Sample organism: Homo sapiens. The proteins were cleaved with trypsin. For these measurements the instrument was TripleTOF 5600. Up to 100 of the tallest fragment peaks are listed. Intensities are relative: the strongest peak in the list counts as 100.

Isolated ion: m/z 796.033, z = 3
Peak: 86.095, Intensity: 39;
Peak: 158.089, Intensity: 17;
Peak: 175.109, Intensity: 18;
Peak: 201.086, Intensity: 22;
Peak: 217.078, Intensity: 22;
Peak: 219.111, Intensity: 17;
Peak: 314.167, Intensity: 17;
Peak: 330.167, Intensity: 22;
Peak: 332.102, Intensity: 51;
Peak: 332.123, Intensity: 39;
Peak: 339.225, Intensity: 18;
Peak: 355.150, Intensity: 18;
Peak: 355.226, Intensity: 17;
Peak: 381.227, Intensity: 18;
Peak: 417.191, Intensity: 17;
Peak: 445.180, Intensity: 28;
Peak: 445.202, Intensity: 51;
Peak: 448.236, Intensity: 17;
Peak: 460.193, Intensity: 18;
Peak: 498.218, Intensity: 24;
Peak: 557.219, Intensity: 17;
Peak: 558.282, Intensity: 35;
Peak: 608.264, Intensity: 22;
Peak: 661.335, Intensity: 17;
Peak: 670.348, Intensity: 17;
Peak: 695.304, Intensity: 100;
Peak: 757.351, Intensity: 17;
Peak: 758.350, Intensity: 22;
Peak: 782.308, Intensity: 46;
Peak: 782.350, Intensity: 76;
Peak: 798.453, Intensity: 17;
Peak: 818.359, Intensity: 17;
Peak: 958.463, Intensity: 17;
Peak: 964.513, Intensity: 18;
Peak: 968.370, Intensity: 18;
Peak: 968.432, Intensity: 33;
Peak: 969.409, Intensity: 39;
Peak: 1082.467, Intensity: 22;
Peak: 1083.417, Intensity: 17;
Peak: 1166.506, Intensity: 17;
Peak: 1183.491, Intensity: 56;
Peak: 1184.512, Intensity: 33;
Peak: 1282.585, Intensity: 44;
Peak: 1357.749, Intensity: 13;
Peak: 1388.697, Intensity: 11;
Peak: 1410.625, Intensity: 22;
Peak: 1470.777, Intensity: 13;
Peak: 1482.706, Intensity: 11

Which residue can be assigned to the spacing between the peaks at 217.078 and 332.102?
The distance between the peaks is 115.024, which fits the residue mass of aspartate (D), 115.027.

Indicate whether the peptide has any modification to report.
Yes, list carbamidomethylation on C17 and carbamidomethylation on C18.

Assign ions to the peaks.
448.24 [y3 +C[Carbamidomethyl]LR], 608.26 [y4 +C[Carbamidomethyl]], 695.30 [y5 +S], 1082.47 [y8 +NWS], 1183.49 [y9 +T], 1282.59 [y10 +V], 1410.63 [y11 +Q], 217.08 [b2 +SE], 332.10 [b3 +D], 558.28 [b5 +LI], 758.35 [b7 +AE], 958.46 [b9-18], 86.10 [imm. L/I]

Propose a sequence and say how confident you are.
SEDLIAEFAQVTNWSSC[Carbamidomethyl]C[Carbamidomethyl]LR, confident

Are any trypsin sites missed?
Missed sites: 0.